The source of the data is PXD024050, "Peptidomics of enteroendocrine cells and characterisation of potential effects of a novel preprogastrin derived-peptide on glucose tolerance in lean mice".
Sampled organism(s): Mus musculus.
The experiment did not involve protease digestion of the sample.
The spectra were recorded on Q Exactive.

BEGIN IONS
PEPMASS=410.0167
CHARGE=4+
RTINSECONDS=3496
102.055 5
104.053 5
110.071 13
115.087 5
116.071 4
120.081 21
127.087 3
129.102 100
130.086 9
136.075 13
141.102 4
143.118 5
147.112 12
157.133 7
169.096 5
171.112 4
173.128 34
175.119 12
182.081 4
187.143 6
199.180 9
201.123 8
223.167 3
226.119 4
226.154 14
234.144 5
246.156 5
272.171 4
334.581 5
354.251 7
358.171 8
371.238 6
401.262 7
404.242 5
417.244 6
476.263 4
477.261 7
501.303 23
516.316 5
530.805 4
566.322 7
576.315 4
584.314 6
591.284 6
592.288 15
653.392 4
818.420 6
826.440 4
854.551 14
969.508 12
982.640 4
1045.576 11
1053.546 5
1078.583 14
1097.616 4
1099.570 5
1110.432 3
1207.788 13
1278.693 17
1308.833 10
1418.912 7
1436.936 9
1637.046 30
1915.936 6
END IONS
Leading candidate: TVKTPKKPKKPAVSK
P(correct): 0.99
PTMs: none; Calculated monoisotopic mass: 1636.0400 Da; Intensity explained: 46%; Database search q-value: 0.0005; Source protein: Histone H1.1 (H1-1, P43275); Location: 146-160; Species: Mus musculus; Precursor neutral mass: 1636.038 Da
Peaks accounted for: 147.11 [y1], 234.14 [y2], 501.30 [y5], 854.55 [y8], 982.64 [y9], 1207.79 [y11], 1308.83 [y12], 1436.94 [y13], 201.12 [b2], 129.10 [y1-H2O], 130.09 [y1-NH3], 1418.91 [y13-H2O], 173.13 [a2], 1637.05 [p], 354.25 [internal-PKK]